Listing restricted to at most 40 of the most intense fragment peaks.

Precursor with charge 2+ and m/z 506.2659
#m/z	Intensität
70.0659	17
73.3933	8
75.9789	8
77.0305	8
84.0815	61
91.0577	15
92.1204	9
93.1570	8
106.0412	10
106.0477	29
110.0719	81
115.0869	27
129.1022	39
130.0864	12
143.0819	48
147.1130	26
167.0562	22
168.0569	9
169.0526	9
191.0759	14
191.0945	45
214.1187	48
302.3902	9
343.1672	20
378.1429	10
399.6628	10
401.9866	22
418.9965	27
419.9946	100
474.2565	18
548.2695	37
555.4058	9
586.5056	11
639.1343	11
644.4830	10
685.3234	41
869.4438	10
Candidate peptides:
- AAALHSQADK - 99%
Chemical formula: C42H70N14O15; Monoisotopic mass: 1010.5145 Da; Mass error: +2.7 ppm; Share of listed intensity explained: 50%; Bonds covered: 5 of 9; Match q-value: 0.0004; Residues whose order the peaks leave open: S6-D9
Matched peaks: 84.0815 K-17 immonium, 110.0719 H immonium, 115.0869 a2, 129.1022 y1-18, 130.0864 y1-17, 143.0819 b2, 147.1130 y1, 214.1187 b3, 343.1672 y6^2, 548.2695 y5, 685.3234 y6, 869.4438 y8

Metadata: Derived from Streptomyces rimosus subsp. rimosus. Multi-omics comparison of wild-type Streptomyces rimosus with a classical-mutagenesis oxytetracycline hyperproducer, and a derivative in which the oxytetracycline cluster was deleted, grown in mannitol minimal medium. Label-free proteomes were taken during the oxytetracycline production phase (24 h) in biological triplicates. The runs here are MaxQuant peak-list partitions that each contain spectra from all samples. Conditions of this sample: material: cells. Digestion enzyme: trypsin. Source instrument: Q Exactive HF. Note that fragments of known charge are reported as if singly charged.